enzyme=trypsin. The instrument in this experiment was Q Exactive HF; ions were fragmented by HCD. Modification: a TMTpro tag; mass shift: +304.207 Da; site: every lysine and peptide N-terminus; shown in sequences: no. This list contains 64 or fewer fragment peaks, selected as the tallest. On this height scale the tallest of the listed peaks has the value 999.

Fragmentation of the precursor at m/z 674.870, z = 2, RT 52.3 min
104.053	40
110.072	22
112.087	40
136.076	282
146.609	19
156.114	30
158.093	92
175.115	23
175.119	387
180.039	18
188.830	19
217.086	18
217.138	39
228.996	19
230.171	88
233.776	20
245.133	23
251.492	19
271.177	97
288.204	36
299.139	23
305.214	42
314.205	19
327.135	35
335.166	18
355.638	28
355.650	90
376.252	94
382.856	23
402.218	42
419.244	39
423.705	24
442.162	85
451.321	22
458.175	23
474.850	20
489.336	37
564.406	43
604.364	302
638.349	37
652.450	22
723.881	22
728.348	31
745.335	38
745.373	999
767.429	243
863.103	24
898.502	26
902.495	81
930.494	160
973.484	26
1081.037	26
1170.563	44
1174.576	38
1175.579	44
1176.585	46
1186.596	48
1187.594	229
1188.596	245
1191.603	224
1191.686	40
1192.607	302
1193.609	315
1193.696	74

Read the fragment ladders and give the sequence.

From precursor m/z 674.870 and charge 2+, the neutral mass comes to 1347.725 Da.

The y series goes from the C-terminus, and its starting value is water plus a proton (19.018):
y1 175.119: +156.101 = R
y2 288.204: +113.085 = L/I
y3 419.244: +131.040 = M
y5 745.373: +326.129 = possibly Y + Y
y7 973.484: +228.111 = possibly D + L/I, or E + V, or M + P
Beyond the last y ion, up to the whole peptide (MH+): 375.25 = A with the terminal +304.21

b series | from N-terminus | start H+ (1.007):
b1 376.252: +375.245 = A with the terminal +304.21
b2 489.336: +113.084 = L/I
b3 604.364: +115.028 = D
b4 767.429: +163.065 = Y
b5 930.494: +163.065 = Y
Delta (MH+ - H2O - last b): 400.23 = an open gap

Match: ALDYYMLR, calculated mass 1347.718 Da. The ladders do not distinguish L from I.

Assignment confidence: almost certain, 99%
Matched peaks: 104.05 M immonium; 112.09 R-NH3 immonium; 136.08 Y immonium; 158.09 y1-NH3; 175.12 y1; 217.14 int. ML-CO; 245.13 int. ML; 271.18 y2-NH3; 288.20 y2; 299.14 int. YY-CO; 305.21 tag ion; 327.14 int. YY; 376.25 b1; 402.22 y3-NH3; 419.24 y3; 442.16 int. DYY; 458.18 int. YYM; 489.34 b2; 604.36 b3; 728.35 y5-NH3; 745.37 y5; 767.43 b4; 902.50 a5; 930.49 b5; 973.48 y7